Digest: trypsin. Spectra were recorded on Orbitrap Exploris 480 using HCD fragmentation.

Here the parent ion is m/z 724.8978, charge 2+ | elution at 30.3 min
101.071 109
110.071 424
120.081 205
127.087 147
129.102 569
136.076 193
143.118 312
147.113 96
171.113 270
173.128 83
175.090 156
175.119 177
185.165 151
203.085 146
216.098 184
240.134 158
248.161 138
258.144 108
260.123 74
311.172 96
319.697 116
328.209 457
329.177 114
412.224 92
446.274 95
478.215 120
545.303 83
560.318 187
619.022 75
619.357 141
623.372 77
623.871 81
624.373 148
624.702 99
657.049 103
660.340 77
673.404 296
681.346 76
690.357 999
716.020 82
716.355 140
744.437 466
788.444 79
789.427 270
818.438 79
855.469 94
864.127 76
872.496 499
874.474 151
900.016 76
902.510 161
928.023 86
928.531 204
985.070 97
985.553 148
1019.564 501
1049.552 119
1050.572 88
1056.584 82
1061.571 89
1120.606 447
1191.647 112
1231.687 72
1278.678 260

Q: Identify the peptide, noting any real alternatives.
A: AVSATFQALNGTLR [99%]

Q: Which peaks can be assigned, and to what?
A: 175.119 y1, 446.274 y4, 560.318 y5, 673.404 y6, 744.437 y7, 872.496 y8, 1019.564 y9, 1120.606 y10, 1191.647 y11, 1278.678 y12, 171.113 b2, 258.144 b3, 329.177 b4, 855.469 y8-NH3, 240.134 b3-H2O, 311.172 b4-H2O, 412.224 b5-H2O, 143.118 a2, 260.123 int SAT, 101.071 immonium Q, 120.081 immonium F

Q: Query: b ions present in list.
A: b2, b3 and b4.

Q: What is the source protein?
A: Enterotoxin (Amuc_0216, B2UMB0), residues 123 to 136.